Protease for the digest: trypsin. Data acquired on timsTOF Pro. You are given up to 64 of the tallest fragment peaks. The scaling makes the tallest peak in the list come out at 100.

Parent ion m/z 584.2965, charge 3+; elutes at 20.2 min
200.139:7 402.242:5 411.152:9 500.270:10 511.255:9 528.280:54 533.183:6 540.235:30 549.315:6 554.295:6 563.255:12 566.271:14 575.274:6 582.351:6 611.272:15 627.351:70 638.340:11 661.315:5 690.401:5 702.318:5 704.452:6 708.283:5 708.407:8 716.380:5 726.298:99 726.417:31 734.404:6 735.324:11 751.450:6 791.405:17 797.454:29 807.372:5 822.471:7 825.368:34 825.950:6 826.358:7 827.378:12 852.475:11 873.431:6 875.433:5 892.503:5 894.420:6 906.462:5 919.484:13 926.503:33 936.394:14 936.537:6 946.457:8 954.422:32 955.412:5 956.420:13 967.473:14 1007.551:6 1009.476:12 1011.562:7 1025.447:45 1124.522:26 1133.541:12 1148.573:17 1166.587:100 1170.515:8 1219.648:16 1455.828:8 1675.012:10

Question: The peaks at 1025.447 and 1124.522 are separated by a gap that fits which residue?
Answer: Between the peaks lies a gap of 99.075, matching valine (V), for which the residue mass is 99.068.

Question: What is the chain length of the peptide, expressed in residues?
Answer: Length: 16 residues.

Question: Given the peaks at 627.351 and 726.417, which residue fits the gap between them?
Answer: That is a gap of 99.066, so it matches valine (V) (residue mass 99.068).

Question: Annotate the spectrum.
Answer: {"540.235": "y4+", "611.272": "y5+ +A", "726.298": "y6+ +D", "825.368": "y7+ +V", "954.422": "y8+ +E", "1025.447": "y9+ +A", "1124.522": "y10+ +V", "200.139": "b2+ +KA", "528.280": "b5+ +DNV", "627.351": "b6+ +V", "726.417": "b7+ +V", "797.454": "b8+ +A", "926.503": "b9+ +E", "708.283": "y6-H2O+", "936.394": "y8-H2O+", "511.255": "b5-NH3+", "708.407": "b7-H2O+", "1007.551": "b10-H2O+"}

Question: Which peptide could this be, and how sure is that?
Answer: KADNVVVAEVDADN(+0.98)YK (prob. 85%); alternatively something unlisted (prob. 15%)

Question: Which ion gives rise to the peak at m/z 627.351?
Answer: m/z 627.351 is labelled b6+, which refers to the first 6 residues (KADNVV), charge 1+.